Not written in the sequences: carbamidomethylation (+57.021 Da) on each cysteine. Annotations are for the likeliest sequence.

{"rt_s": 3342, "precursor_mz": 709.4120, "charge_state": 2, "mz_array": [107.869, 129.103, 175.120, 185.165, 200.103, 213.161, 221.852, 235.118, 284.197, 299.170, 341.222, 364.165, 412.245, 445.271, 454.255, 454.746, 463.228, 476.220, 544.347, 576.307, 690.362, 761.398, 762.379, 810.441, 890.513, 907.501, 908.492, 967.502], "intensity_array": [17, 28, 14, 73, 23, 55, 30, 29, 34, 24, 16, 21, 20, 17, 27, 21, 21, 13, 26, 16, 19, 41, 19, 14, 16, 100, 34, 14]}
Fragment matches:
  445.27 y4
  544.35 y5 +V
  810.44 y7 +HE
  907.50 y8 +P
  454.26 y8++
  213.16 b2 +LV
  284.20 b3 +A
  129.10 y1-H2O
  185.17 a2
  200.10 internal AAG
  235.12 internal PH
  299.17 internal LNA
  364.17 internal PHE
  463.23 internal VPHE
  690.36 internal PHEVLN
Candidates, best first: {"LVAAGVPHEVLNAK": "high"}
Modified residues: none
Formula: C64H108N18O18
Calculated monoisotopic mass: 1416.8089 Da
Backbone bonds with an ion: 6 of 13
Taxon: Streptococcus pneumoniae
Order taken from the database: L1-V2, A4-V6, H8-E9, L11-K14

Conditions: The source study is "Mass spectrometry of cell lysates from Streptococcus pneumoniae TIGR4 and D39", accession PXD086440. The study covers Streptococcus pneumoniae TIGR4 and Streptococcus pneumoniae D39. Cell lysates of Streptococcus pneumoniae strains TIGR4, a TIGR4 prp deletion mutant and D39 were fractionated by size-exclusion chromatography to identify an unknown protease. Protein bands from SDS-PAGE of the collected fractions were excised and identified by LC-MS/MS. Conditions of this sample: strain: TIGR4; genotype: wild type; material: cell lysate; extract: size-exclusion fractions 4-5, >10 kDa, SDS-PAGE band. Peptides were produced with trypsin as the protease. The peptides were measured on Q Exactive HF.